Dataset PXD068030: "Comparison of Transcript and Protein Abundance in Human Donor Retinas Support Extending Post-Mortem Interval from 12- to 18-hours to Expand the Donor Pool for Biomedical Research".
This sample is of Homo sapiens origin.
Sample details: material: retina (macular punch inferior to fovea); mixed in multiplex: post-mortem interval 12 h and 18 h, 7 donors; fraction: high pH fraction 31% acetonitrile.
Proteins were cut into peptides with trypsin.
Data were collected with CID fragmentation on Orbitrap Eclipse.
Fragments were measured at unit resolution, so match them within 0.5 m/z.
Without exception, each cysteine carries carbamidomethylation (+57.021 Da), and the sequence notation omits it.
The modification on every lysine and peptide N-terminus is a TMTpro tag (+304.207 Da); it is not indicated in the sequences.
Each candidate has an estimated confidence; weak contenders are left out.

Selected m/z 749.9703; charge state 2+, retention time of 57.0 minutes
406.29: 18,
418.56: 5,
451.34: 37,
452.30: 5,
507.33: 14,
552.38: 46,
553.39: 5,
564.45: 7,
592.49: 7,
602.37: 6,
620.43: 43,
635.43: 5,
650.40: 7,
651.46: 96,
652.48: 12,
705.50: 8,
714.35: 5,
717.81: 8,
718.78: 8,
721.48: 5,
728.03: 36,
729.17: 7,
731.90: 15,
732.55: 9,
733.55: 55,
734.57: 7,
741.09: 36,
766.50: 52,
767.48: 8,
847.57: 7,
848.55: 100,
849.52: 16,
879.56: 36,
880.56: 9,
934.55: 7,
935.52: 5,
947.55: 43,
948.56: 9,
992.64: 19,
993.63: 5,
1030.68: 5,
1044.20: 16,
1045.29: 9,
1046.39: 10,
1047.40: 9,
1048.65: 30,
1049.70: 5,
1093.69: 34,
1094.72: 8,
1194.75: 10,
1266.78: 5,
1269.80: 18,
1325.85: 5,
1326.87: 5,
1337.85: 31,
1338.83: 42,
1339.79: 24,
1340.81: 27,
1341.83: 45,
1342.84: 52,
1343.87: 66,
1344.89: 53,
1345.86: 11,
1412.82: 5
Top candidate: TTLVESLK (firm)
Modified residues: only the fixed ones
Error: -0.2 ppm
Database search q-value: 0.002
What each peak is:
| m/z | ion |
|---|---|
| 848.55 | b5 |
| 651.46 | y3 |
| 620.43 | b3 |
| 451.34 | y1 |
| 879.56 | y5 |
| 741.09 | parent-H2O++ |
| 1093.69 | y7 |
| 1048.65 | b7 |
| 992.64 | y6 |
| 406.29 | b1 |
| 849.52 | b5 iso1 |
| 507.33 | b2 |
| 652.48 | y3 iso1 |
| 880.56 | y5 iso1 |
| 1094.72 | y7 iso1 |
| 564.45 | y2 |
| 592.49 | a3 |
| 602.37 | b3-H2O |
| 935.52 | b6 |
| 1049.70 | b7 iso1 |
| 993.63 | y6 iso1 |
| 452.30 | y1 iso1 |
| 1030.68 | b7-H2O |